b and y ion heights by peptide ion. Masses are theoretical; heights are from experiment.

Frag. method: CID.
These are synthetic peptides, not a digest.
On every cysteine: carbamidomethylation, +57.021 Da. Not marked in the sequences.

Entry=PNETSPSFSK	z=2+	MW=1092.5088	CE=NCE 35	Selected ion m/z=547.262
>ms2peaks
212.103  41.0 <b2>
234.145  10.0 <y2>
283.153  1.0 <y5++>
326.669  1.0 <y6++>
341.146  38.0 <b3>
381.213  9.0 <y3>
441.714  3.0 <y8++>
442.193  17.0 <b4>
468.245  12.0 <y4>
498.735  6.0 <y9++>
529.225  38.0 <b5>
565.298  74.0 <y5>
626.278  2.0 <b6>
652.330  92.0 <y6>
713.310  3.0 <b7>
753.378  96.0 <y7>
860.378  3.0 <b8>
882.420  100.0 <y8>
947.411  6.0 <b9>
996.463  54.0 <y9>
$$$$

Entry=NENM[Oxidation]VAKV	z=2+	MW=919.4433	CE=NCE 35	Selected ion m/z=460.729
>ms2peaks
244.093  22.7 <b2>
246.181  50.0 <y2>
317.218  27.3 <y3>
358.136  13.6 <b3>
402.189  100.0 <b7++>
403.707  9.1 <y7++>
416.287  13.6 <y4>
505.171  9.1 <b4>
563.322  9.1 <y5>
604.240  18.2 <b5>
675.277  77.3 <b6>
677.365  72.7 <y6>
803.372  18.2 <b7>
$$$$

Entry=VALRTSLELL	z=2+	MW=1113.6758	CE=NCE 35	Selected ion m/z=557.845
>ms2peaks
245.186  13.0 <y2>
374.229  4.0 <y3>
435.756  16.0 <b8++>
440.298  4.0 <b4>
472.792  1.0 <y8++>
487.313  1.0 <y4>
492.298  100.0 <b9++>
541.346  1.0 <b5>
628.378  3.0 <b6>
675.392  2.0 <y6>
741.462  13.0 <b7>
831.493  1.0 <y7>
870.504  42.0 <b8>
944.578  3.0 <y8>
983.588  13.0 <b9>
$$$$

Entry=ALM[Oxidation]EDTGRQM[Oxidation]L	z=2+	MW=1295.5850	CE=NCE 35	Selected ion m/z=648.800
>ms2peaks
279.137  9.0 <y2>
332.164  6.0 <b3>
407.196  9.0 <y3>
461.206  7.0 <b4>
509.735  10.0 <b9++>
556.739  66.0 <y9++>
563.297  8.0 <y4>
576.233  19.0 <b5>
583.252  100.0 <b10++>
613.281  5.0 <y10++>
620.318  25.0 <y5>
677.281  14.0 <b6>
721.366  26.0 <y6>
734.303  3.0 <b7>
836.393  16.0 <y7>
890.404  25.0 <b8>
965.436  24.0 <y8>
1018.462  23.0 <b9>
1112.471  5.0 <y9>
$$$$